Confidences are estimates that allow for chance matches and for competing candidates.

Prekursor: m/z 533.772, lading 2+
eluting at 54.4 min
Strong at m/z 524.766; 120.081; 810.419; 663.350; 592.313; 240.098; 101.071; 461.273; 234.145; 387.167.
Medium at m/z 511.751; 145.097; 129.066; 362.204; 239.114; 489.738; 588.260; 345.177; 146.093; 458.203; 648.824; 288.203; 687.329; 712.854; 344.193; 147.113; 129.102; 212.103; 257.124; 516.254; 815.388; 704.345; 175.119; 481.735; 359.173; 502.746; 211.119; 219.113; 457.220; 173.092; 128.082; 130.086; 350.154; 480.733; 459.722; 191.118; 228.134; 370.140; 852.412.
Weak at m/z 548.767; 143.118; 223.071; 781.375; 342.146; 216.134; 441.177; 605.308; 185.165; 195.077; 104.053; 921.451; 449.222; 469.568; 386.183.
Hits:
1. QQFAMVQSK (prob. 0.99)
Calculated mass: 1065.5277 Da
Explained intensity: 68%
Backbone bonds with an ion: 7 of 8
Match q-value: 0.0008
Neutral mass: 1065.529 Da
Stretches of unproven order: none
Annotation:
ion	m/z
y1	147.11
y2	234.15
y3	362.20
y4	461.27
y5	592.31
y6	663.35
y7	810.42
b2	257.12
y1-H2O	129.10
y1-NH3	130.09
y2-H2O	216.13
y3-H2O	344.19
y3-NH3	345.18
y8-NH3	921.45
b2-H2O	239.11
b2-NH3	240.10
b3-H2O	386.18
b3-NH3	387.17
b4-H2O	457.22
b4-NH3	458.20
b5-H2O	588.26
b6-H2O	687.33
b7-H2O	815.39
a1	101.07
precursor-H2O++	524.77
internal FA-CO	191.12
internal FA	219.11
internal VQ	228.13
internal FAM	350.15
internal MVQ	359.17
internal FAMV	449.22
immonium M	104.05
immonium F	120.08

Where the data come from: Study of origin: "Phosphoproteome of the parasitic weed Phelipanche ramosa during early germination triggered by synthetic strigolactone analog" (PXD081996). Phenol protein extraction with phosphatase inhibitors, SP3 trypsin digestion, TiO2 phosphopeptide enrichment; nanoLC (PepMap Neo C18, 120 min gradient) on Orbitrap Exploris 240, data-dependent HCD, label-free. Sample details: organism: Phelipanche ramosa; material: seeds. Digestion: trypsin. Instrument: Orbitrap Exploris 240, HCD.